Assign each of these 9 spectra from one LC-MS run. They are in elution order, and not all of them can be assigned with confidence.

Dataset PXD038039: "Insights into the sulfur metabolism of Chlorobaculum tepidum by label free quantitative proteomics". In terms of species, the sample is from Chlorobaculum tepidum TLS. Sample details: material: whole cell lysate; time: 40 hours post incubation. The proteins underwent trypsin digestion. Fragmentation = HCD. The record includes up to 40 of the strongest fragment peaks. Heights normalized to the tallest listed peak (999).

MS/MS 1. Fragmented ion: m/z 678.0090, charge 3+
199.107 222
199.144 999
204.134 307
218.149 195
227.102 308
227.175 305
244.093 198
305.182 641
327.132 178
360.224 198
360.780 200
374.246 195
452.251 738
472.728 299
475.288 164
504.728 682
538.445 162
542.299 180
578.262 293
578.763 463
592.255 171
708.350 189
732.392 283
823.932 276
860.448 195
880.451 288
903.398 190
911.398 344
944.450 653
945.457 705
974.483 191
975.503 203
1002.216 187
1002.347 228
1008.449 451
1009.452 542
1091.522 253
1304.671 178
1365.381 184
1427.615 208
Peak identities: 218.15 y2 +AK, 732.39 y7, 860.45 y8 +Q, 974.48 y9 +N, 1304.67 y12 +AMK, 823.93 y15 2+ +TLQ, 945.46 y17 2+ +DQ, 708.35 y13-NH3 2+
Proposed peptides: {"AADQTLQAMKNQSNAELAK": 0.90}
Modifications: none
Elemental formula: C83H142N26O31S
Protein: Outer membrane protein OmpH (ompH, Q8KFR8)

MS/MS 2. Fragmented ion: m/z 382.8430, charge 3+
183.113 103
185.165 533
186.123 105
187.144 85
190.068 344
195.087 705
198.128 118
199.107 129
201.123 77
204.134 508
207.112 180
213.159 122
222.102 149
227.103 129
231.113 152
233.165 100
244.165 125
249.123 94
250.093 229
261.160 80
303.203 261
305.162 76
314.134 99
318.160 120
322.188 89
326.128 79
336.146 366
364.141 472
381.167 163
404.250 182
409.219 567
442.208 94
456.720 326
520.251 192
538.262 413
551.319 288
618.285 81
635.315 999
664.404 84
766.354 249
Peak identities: 322.19 y2 +FR, 409.22 y3 +S, 538.26 y4 +E, 635.32 y5 +P, 318.16 y5 2+, 766.35 y6 +M, 381.17 b3 +WGH, 305.16 y2-NH3, 520.25 y4-H2O, 618.29 y5-NH3, 314.13 internal PES, 326.13 internal GHM
Proposed peptides: {"WGHMPESFR": 0.99}
Modifications: none
Elemental formula: C52H71N15O13S
Protein: Glucose-6-phosphate 1-dehydrogenase (zwf, Q8KBB6)
Likely interfering peptide: VLFTVGK [z=2] - 204.13 y2, 213.16 b2, 303.20 y3, 404.25 y4, 551.32 y5, 664.40 y6

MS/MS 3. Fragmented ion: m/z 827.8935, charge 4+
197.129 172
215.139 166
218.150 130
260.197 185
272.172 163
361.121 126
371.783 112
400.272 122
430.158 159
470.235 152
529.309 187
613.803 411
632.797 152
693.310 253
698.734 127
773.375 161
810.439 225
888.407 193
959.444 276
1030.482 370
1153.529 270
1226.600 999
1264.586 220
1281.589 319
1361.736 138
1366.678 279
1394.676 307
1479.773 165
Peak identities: 272.17 y2 +PR, 400.27 y3 +K, 529.31 y4 +E, 773.38 y6 +ED, 888.41 y7 +D, 959.44 y8 +A, 1030.48 y9 +A, 1226.60 y11 +PV, 613.80 y11 2+, 1264.59 b10, 632.80 b10 2+, 215.14 a2, 197.13 internal PV
Proposed peptides: {"EILQEHEEQQYLAADGDLPVAADEDEKPR": 0.90}
Modifications: none
Elemental formula: C141H218N38O54
Protein: Segregation and condensation protein B (scpB, Q8KF54)

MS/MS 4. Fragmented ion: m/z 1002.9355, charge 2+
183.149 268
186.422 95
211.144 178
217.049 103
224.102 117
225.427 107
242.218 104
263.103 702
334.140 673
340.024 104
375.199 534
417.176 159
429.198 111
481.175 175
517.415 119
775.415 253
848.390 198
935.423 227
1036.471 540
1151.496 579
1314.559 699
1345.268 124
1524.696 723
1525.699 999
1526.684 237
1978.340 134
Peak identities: 375.20 y3 +AER, 848.39 y8, 935.42 y9 +S, 1036.47 y10 +T, 1151.50 y11 +D, 1314.56 y12 +Y, 1524.70 y14 +PL, 263.10 b2 +FD, 334.14 b3 +A, 481.18 b4 +M[Oxidation], 417.18 b4-CH4SO, 183.15 internal PL-CO, 211.14 internal PL, 1525.70 y14 isotope
Proposed peptides: {"FDAM[Oxidation]PLYDTSGPFGDAER": 0.99}
Modifications: oxidation on M4
Elemental formula: C88H125N21O31S
Protein: Phosphomethylpyrimidine synthase (thiC, Q8KCH9)

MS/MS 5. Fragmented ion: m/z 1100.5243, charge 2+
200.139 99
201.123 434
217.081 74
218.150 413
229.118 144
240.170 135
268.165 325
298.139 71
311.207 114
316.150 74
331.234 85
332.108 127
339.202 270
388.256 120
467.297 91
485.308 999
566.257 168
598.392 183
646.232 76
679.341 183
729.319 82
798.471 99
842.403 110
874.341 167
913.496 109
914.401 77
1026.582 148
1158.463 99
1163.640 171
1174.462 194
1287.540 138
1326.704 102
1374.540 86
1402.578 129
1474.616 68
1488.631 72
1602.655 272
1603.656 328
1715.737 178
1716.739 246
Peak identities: 218.15 y2 +AK, 331.23 y3 +L, 200.14 y2-H2O, 201.12 y2-NH3
Proposed peptides: {"[Acetyl]-M[Oxidation]NLFTGITGFQWDEGNLAK": 0.55}

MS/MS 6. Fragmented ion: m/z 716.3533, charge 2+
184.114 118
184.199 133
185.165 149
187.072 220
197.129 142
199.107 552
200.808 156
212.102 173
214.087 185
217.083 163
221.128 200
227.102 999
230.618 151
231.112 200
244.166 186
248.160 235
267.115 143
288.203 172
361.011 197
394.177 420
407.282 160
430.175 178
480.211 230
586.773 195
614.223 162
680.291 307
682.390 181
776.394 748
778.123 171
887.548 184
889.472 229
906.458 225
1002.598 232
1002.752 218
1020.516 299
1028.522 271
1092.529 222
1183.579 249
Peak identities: 248.16 y2 +TK, 776.39 y7, 889.47 y8 +L, 1020.52 y9 +M, 1183.58 y10 +Y, 231.11 b2-H2O, 394.18 b3-H2O, 221.13 a2
Proposed peptides: {"FTYMLGWDAVTK": 0.90}
Modifications: none
Elemental formula: C68H98N14O18S
Protein: magnesium chelatase (CT1955, H2VFJ5)

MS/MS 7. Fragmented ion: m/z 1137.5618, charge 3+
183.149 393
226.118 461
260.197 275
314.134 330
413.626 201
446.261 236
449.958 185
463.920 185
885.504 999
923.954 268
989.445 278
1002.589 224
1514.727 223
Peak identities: 260.20 y2 +LK, 446.26 y4 +GE, 885.50 y8, 314.13 b3 +SEP, 1514.73 b15, 226.12 internal PQ
Proposed peptides: {"SEPIPDPSGYAAMVVLGGPQSANDATPQITGELK": 0.60}

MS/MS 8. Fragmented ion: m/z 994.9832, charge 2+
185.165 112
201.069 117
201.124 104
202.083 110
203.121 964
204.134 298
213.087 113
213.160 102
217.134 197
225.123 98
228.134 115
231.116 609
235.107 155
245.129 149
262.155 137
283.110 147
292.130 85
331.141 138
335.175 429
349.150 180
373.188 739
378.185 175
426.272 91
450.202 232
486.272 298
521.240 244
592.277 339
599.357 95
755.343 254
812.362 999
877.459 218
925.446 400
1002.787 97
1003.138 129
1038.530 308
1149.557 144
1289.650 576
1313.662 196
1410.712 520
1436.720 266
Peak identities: 204.13 y2 +GK, 335.18 y3 +M, 450.20 y4 +D, 521.24 y5 +A, 592.28 y6 +A, 755.34 y7 +Y, 812.36 y8 +G, 925.45 y9 +I, 1038.53 y10 +L, 1313.66 y12 +FQ, 1410.71 y13 +P, 231.12 b2 +MV, 378.19 b3 +F, 1149.56 y11-NH3, 203.12 a2, 202.08 internal SN, 217.13 internal PF-CO, 235.11 internal FS, 245.13 internal PF, 292.13 internal GYA, 331.14 internal FSN-H2O, 349.15 internal FSN, 373.19 internal PFQ, 486.27 internal PFQL, 599.36 internal PFQLI
Proposed peptides: {"MVFSNPFQLIGYAADMGK": 0.99}
Modifications: none
Elemental formula: C91H137N21O25S2
Protein: Chlorosome protein I (csmI, O68988)

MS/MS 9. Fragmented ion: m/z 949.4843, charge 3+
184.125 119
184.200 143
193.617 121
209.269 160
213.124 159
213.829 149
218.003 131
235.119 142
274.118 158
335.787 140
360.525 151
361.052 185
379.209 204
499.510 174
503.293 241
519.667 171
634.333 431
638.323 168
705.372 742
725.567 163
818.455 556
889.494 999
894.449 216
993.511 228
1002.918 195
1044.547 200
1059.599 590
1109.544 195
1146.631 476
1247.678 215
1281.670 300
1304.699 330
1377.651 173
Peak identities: 503.29 y5, 634.33 y6 +M, 705.37 y7 +A, 818.46 y8 +L, 889.49 y9 +A, 1059.60 y11 +GI, 1146.63 y12 +S, 1247.68 y13 +T, 1304.70 y14 +G, 379.21 b4, 894.45 b9, 993.51 b10 +V, 1044.55 b11-CH4SO, 1377.65 b13-H2O, 235.12 internal HP
Proposed peptides: {"GAIHPGM[Oxidation]TLVDWTFGTSGIALAMAAVSR": 0.90}
Modifications: oxidation on M7
Elemental formula: C126H200N34O37S2
Protein: Cysteine synthase/cystathionine beta-synthase family protein (CT1921, Q8KB68)